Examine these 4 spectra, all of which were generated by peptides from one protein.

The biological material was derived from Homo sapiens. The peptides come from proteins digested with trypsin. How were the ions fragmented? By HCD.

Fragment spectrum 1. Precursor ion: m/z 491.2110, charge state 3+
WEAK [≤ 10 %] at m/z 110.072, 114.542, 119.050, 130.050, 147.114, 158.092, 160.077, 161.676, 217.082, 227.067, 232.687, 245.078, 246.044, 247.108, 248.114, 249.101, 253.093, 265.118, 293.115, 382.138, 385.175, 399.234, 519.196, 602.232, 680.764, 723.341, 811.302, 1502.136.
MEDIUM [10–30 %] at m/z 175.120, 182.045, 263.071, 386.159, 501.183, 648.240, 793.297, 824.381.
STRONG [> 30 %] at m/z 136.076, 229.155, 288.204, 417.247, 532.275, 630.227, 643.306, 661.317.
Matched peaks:
  110.072 imm(H)
  136.076 imm(Y)
  158.092 y1-NH3
  175.120 y1
  217.082 internal DE-CO
  227.067 internal DE-H2O
  245.078 internal DE
  249.101 b2-H2O
  253.093 internal HD
  265.118 internal EY-CO
  288.204 y2
  293.115 internal EY
  382.138 internal HDE
  386.159 b3-H2O
  399.234 y3-H2O
  417.247 y3
  501.183 b4-H2O
  519.196 b4
  532.275 y4
  630.227 b5-H2O
  643.306 y5-H2O
  648.240 b5
  661.317 y5
  793.297 b6-H2O
  811.302 b6
  824.381 y6
Proposed sequence: Q[Deamidated]HHDEYEDEIR
ID confidence: 99%

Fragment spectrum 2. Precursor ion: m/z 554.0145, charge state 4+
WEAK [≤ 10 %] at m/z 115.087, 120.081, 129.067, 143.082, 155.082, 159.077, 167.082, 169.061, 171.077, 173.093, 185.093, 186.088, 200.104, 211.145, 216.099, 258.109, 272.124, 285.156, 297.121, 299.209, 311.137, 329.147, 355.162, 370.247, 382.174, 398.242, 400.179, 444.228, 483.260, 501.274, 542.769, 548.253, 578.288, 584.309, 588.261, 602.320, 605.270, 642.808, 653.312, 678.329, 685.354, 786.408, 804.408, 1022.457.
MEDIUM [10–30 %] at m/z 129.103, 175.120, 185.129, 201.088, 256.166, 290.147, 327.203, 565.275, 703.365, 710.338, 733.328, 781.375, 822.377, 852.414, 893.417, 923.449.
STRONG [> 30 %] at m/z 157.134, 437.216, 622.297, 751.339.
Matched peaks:
  115.087 internal AA-CO
  120.081 imm(F)
  129.067 internal AG
  143.082 internal AA
  155.082 internal AT-H2O
  159.077 internal SA
  173.093 internal AT
  175.120 y1
  186.088 internal GQ
  200.104 internal AGA
  201.088 internal AE
  216.099 internal SAG
  258.109 internal GAE
  272.124 internal AEA
  290.147 y2
  329.147 internal AGAE
  437.216 y3
  444.228 b9-H2O^2
  483.260 b5-H2O
  501.274 b5
  548.253 y4-NH3
  565.275 y4
  584.309 b6-H2O
  602.320 b6
  605.270 y5-NH3
  622.297 y5
  685.354 b7-H2O
  703.365 b7
  733.328 y6-H2O
  751.339 y6
  786.408 b8-H2O
  804.408 b8
  822.377 y7
  893.417 y8
  1022.457 y9
Proposed sequence: KAEATTTTTSAGAEAAEGQFDR
ID confidence: 99%

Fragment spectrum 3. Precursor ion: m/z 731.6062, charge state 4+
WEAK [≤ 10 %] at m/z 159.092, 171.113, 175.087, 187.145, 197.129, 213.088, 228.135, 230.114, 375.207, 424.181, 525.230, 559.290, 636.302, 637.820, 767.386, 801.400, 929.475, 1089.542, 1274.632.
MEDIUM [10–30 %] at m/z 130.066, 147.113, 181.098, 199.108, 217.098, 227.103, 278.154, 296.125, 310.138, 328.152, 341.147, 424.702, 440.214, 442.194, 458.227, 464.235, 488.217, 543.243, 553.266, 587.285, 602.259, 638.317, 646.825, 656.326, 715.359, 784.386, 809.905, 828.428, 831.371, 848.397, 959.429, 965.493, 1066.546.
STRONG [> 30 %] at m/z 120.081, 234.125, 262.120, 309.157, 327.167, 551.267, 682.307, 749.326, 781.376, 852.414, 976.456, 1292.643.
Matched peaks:
  120.081 imm(F)
  147.113 y1
  159.092 imm(W)
  171.113 internal AV
  181.098 internal PT-H2O
  199.108 internal PT
  213.088 internal PD
  227.103 internal PE
  228.135 internal VQ
  230.114 internal TQ
  234.125 a2
  262.120 b2
  278.154 y2
  309.157 internal PTQ-H2O
  310.138 internal PET-H2O
  327.167 internal PTQ
  328.152 internal PET
  341.147 internal PDQ
  375.207 internal QFV
  442.194 internal DPTQ
  458.227 internal QITD
  464.235 y3
  488.217 internal FPDQ
  551.267 y4
  553.266 internal PTQPE
  587.285 internal PDQFV
  602.259 b5
  637.820 y11-H2O^2
  638.317 y11-NH3^2
  646.825 y11^2
  682.307 y5
  749.326 b6
  781.376 y6
  809.905 y14^2
  831.371 b7-NH3
  848.397 b7
  852.414 y7
  959.429 b8-NH3
  965.493 y8
  976.456 b8
  1066.546 y9
  1089.542 b9
  1274.632 y11-H2O
  1292.643 y11
Proposed sequence: NFPDQFVQITDPTQPETIAVMSWMK
ID confidence: 99%

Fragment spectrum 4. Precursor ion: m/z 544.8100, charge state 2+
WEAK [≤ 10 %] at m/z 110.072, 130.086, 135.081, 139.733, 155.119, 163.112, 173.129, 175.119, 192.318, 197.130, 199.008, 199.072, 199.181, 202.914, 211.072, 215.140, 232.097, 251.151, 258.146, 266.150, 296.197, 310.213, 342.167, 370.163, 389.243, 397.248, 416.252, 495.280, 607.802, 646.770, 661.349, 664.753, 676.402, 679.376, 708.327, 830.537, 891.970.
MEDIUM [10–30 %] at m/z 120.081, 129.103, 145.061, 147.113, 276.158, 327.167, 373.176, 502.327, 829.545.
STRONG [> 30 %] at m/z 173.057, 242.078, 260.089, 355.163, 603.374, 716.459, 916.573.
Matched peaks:
  129.103 y1-H2O
  130.086 y1-NH3
  145.061 a1
  147.113 y1
  173.057 b1
  197.130 internal IT-H2O
  215.140 internal IT
  232.097 a2
  242.078 b2-H2O
  258.146 y2-H2O
  260.089 b2
  276.158 y2
  355.163 b3-H2O
  373.176 b3
  389.243 y3
  502.327 y4
  603.374 y5
  716.459 y6
  829.545 y7
  916.573 y8
Proposed sequence: [Carbamyl]-ESLITLIEK
ID confidence: 90%

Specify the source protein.
Carboxypeptidase D (CPD, O75976).

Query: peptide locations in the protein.
KAEATTTTTSAGAEAAEGQFDR (36-57), ESLITLIEK (371-379), NFPDQFVQITDPTQPETIAVMSWMK (636-660), QHHDEYEDEIR (1339-1349).

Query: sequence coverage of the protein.
5% of the protein: 67 of 1380 residues.